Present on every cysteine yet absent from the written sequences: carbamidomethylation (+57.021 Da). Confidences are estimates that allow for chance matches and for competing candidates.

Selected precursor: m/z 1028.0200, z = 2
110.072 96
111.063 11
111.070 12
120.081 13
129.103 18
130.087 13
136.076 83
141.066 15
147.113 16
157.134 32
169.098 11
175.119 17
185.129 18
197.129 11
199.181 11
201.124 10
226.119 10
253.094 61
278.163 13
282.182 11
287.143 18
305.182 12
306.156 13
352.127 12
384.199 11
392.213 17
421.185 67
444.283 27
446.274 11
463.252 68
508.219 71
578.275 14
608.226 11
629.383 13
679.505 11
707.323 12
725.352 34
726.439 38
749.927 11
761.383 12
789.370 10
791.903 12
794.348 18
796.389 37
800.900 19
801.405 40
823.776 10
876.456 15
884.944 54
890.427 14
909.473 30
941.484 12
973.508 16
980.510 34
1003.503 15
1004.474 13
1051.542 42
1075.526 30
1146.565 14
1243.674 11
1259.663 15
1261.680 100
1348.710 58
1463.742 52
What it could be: {"(ac)-MIPAHDSPLAALAFDASGTK": 0.99}
Modifications: acetylation on the N-terminus
Elemental formula: C91H143N23O29S
Share of listed intensity explained: 72%
Bonds covered: 17 of 19
Protein match: WD repeat domain phosphoinositide-interacting protein 2 (WIPI2, Q9Y4P8)
Position in protein: 197-216
Precursor neutral mass: 2054.025 Da
Peak labels:
147.113	y1
305.182	y3
392.213	y4
463.252	y5
578.275	y6
725.352	y7
796.389	y8
909.473	y9
980.510	y10
1051.542	y11
1261.680	y13
1348.710	y14
1463.742	y15
800.900	y16++
884.944	y18++
941.484	y19++
287.143	b2
384.199	b3
707.323	b6
794.348	b7
1004.474	b9
1075.526	b10
1146.565	b11
1259.663	b12
129.103	y1-H2O
130.087	y1-NH3
1243.674	y13-H2O
791.903	y16-H2O++
157.134	LA-CO internal
169.098	PA internal
185.129	LA internal
253.094	HD internal
282.182	IPA internal
306.156	PAH internal
421.185	PAHD internal
508.219	PAHDS internal
110.072	H immonium
120.081	F immonium

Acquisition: Sample source (organism): Homo sapiens. The fragments were produced by HCD.